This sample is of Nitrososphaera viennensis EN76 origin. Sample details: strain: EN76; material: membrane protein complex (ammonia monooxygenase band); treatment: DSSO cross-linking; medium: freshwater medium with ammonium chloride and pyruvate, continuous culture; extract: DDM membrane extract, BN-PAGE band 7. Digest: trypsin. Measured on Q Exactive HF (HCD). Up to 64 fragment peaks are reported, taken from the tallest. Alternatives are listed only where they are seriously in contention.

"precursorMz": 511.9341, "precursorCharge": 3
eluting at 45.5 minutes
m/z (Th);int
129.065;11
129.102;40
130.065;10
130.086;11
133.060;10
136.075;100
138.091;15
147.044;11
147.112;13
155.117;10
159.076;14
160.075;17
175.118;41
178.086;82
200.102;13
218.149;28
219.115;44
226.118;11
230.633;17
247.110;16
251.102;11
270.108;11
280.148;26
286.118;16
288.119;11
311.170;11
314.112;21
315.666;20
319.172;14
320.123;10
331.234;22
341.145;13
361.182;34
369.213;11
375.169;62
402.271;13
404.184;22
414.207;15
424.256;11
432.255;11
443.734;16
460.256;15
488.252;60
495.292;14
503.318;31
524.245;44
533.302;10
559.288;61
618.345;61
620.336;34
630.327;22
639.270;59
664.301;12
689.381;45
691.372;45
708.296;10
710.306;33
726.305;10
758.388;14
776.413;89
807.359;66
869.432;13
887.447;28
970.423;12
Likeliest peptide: M(ox)VQIAAQSADTALAK (prob. 99%)
Modified residues: oxidation on M1
Molecular formula: C64H112N18O23S
Monoisotopic mass: 1532.7868 Da
Organism: Nitrososphaera viennensis
Measured neutral mass: 1532.780 Da
Fragment assignments: 147.112 [y1], 218.149 [y2], 331.234 [y3], 402.271 [y4], 503.318 [y5], 618.345 [y6], 689.381 [y7], 776.413 [y8], 247.110 [b2], 375.169 [b3], 488.252 [b4], 559.288 [b5], 630.327 [b6], 758.388 [b7], 129.102 [y1-18], 130.086 [y1-17], 887.447 [y9-17], 443.734 [y9-18^2], 311.170 [b3-64], 424.256 [b4-64], 495.292 [b5-64], 219.115 [a2], 460.256 [a4], 270.108 [ADT-18 internal], 288.119 [ADT internal]